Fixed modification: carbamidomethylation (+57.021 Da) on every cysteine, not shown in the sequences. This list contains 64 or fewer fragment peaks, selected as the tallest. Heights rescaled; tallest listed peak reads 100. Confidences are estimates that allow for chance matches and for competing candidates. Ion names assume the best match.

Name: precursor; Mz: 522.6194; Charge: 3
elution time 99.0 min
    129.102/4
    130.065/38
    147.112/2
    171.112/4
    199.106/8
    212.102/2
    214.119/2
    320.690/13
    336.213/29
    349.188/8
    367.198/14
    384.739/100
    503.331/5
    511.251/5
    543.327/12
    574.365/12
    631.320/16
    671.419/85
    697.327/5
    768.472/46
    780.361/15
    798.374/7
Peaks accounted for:
y1+ +K 147.112
y4+ +SIR 503.331
y5+ +A 574.365
y6+ +P 671.419
y6++ 336.213
y7+ +P 768.472
y7++ 384.739
b2+ +TP 199.106
b5+ +NPT 511.251
b6+ +W 697.327
b7+ +T 798.374
y1-H2O+ 129.102
b7-H2O+ 780.361
a2+ 171.112
internal PN 212.102
internal TPPA 367.198
Call: TPNPTWTPPASIRK
Confidence in the match: high, 99%
Alternative assignments: none close
Theoretical neutral mass: 1564.8362 Da
Error: +0.1 ppm
Intensity explained: 79%
Source protein: L,D-TPase catalytic domain-containing protein (PP_2320, Q88KH0)
Organism: Pseudomonas putida
Precursor neutral mass: 1564.836 Da
Residues the ladder does not order: T1-P2, N3-T5, S11-R13

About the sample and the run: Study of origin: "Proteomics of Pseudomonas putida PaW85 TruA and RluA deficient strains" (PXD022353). Taxon: Pseudomonas putida KT2440. Recorded for this sample: strain: PaW85 (KT2440 isogenic); material: whole cells; genotype: rluA deletion; medium: M9 glucose + casamino acids; time: mid-log phase. Proteolysis: trypsin. Spectrometer: LTQ Orbitrap XL.